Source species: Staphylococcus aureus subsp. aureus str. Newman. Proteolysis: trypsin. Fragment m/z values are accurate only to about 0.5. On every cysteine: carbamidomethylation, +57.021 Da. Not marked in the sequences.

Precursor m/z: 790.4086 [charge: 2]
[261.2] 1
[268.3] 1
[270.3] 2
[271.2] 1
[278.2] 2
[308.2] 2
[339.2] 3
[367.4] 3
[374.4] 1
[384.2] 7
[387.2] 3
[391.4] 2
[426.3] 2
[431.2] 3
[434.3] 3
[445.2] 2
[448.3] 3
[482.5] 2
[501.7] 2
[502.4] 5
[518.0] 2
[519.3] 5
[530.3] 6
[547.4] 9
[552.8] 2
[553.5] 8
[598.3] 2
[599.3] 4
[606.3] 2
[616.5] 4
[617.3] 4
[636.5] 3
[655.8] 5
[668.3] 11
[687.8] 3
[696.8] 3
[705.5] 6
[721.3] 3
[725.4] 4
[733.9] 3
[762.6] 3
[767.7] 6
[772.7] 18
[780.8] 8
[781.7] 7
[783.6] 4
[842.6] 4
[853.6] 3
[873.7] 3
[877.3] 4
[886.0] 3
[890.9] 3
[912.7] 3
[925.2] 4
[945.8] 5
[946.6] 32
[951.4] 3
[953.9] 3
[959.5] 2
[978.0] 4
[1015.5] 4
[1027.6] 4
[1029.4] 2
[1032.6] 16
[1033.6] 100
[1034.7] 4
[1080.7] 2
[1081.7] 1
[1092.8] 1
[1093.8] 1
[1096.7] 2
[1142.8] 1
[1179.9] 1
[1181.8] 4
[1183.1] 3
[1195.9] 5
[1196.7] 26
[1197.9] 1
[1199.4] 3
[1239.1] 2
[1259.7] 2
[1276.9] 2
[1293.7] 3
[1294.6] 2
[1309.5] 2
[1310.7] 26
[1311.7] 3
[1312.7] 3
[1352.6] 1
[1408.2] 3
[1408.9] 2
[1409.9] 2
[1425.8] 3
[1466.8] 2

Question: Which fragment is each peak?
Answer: 268.3: y2; 482.5: y4; 553.5: y5; 668.3: y6; 783.6: y7; 946.6: y8; 1033.6: y9; 1196.7: y10; 1310.7: y11; 1409.9: y12; 705.5: y12 2+; 733.9: y13 2+; 384.2: b4; 547.4: b5; 1027.6: b9; 1312.7: b12; 1425.8: b13; 1015.5: y9-H2O; 1293.7: y11-NH3; 367.4: b4-NH3; 530.3: b5-NH3; 617.3: b6-NH3; 519.3: a5; 606.3: a6; 1034.7: y9 iso1; 1311.7: y11 iso1

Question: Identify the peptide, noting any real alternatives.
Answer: LGVNYSYDDATLLK[Label:13C(6)15N(2)]
Est. probability: 99%
Alternative assignments: -

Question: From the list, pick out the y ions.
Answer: y2, y4, y5, y6, y7, y8, y9, y10, y11, y12 and y13.

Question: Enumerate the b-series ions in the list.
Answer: b4, b5, b9, b12 and b13.

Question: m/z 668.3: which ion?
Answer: m/z 668.3 is assigned as y6, that is, the last 6 residues (DATLLK), charge 1+.